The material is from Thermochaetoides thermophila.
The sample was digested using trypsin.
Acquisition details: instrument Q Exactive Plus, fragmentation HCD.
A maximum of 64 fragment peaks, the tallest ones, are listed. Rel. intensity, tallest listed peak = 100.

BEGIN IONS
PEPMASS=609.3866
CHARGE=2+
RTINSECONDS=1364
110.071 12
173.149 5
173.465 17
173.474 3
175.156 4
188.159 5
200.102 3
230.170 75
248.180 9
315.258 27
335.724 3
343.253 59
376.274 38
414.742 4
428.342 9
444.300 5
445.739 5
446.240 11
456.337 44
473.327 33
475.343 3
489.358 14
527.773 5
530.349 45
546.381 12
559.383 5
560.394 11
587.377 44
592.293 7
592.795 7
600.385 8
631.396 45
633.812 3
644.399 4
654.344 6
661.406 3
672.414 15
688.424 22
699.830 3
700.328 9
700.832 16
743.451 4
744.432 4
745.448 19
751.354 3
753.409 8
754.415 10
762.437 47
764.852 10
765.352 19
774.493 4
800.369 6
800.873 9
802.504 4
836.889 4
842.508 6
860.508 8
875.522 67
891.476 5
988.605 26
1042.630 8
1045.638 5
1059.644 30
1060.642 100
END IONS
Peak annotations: 376.274 y1 | 473.327 y2 | 530.349 y3 | 631.396 y4 | 762.437 y5 | 875.522 y6 | 343.253 b1 | 456.337 b2 | 587.377 b3 | 688.424 b4 | 745.448 b5 | 744.432 y5-H2O | 315.258 a1 | 428.342 a2 | 559.383 a3 | 600.385 precursor-H2O²⁺ | 230.170 intact tag
ID: [TMT6plex]-LLMTGPK[TMT6plex]
Confidence: 0.99
Modifications: a TMT 6/10/11-plex tag on the N-terminus and a TMT 6/10/11-plex tag on K7 | Chemical formula: C50[13C]8H102N10[15N]2O13S | Matched intensity: 55% | Bond coverage: 6 of 6 | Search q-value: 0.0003 | Protein match: Mitochondrial carrier protein (CTHT_0007260, G0RYM9) | Residues: 278-284 | Order taken from the database: none
Probably co-isolated: [TMT6plex]-LTLDAVK[TMT6plex] (2+), giving 444.300 b2 | 475.343 y2 | 546.381 y3 | 661.406 y4 | 672.414 b4 | 743.451 b5 | 774.493 y5